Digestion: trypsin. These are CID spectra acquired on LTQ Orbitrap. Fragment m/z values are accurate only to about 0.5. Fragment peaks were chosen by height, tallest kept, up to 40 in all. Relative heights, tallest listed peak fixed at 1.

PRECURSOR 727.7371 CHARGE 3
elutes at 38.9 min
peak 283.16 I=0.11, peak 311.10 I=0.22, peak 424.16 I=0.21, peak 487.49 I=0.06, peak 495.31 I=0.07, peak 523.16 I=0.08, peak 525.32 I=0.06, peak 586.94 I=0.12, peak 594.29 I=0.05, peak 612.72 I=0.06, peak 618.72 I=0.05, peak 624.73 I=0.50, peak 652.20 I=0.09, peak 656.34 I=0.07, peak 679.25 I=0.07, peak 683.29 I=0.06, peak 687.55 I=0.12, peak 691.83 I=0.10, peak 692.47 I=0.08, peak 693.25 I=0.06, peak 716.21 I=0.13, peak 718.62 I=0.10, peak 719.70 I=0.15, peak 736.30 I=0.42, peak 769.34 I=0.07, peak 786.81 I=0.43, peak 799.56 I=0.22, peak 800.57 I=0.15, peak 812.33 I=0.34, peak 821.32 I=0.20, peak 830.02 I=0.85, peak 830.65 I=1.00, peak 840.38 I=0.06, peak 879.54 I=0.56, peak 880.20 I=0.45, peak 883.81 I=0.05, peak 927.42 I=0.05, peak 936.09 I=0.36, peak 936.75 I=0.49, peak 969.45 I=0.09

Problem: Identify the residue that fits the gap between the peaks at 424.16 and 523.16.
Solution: Observed 99.00, residue mass 99.07, matched to valine (V).

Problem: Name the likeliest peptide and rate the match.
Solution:
#1 FYLVSTPAHQTHPTVLLTR [secure, 99%]

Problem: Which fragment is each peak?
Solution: 799.56 y7 | 652.20 y11(2+) | 687.55 y12(2+) +A | 736.30 y13(2+) +P | 786.81 y14(2+) +T | 830.02 y15(2+) +S | 586.94 y16(3+) +V | 936.09 y17(2+) +L | 624.73 y17(3+) | 311.10 b2 +FY | 424.16 b3 +L | 523.16 b4 +V | 691.83 b12(2+) | 840.38 b15(2+) +PTV | 283.16 a2 | 495.31 a4 | 879.54 y16(2+) or b8

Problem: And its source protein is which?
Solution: 4-deoxy-L-threo-5-hexosulose-uronate ketol-isomerase (kduI, Q1M5K6), residues 126 to 144.